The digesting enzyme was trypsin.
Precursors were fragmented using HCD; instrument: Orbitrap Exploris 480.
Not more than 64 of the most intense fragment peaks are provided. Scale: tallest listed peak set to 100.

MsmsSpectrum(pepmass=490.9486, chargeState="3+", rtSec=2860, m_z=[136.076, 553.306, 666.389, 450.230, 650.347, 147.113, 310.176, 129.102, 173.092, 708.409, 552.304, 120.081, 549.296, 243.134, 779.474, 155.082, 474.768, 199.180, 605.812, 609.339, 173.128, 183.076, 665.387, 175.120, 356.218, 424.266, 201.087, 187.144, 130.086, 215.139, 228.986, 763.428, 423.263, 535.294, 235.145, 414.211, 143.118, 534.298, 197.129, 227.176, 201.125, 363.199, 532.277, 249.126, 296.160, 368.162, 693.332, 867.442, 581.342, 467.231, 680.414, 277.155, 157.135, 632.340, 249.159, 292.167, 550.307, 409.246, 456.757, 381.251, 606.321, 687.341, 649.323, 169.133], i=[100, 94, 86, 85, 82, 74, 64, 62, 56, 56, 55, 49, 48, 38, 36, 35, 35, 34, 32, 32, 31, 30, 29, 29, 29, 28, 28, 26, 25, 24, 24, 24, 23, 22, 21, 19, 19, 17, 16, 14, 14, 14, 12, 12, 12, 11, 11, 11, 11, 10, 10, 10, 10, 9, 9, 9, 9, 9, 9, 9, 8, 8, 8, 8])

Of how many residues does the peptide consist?
Its length is 13 residues.

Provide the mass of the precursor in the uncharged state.
1469.824 Da, which is the difference m/z − 1.00728 multiplied by 3.

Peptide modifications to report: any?
No modifications to list.

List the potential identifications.
1. KLGFYVITVSTSR, 99%

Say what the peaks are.
ion	m/z
imm. F	120.081
imm. Y	136.076
y1	175.120
y3	363.199
internal-GFY	368.162
y4	450.230
internal-GFYV	467.231
y5-NH3	532.277
y5	549.296
a5	581.342
y11-H2O++	606.321
b5	609.339
y6-H2O	632.340
y6	650.347
a6	680.414
b6	708.409
y7	763.428

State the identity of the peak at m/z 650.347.
The signal at m/z 650.347 corresponds to y6, namely the last 6 residues (TVSTSR), charge 1+.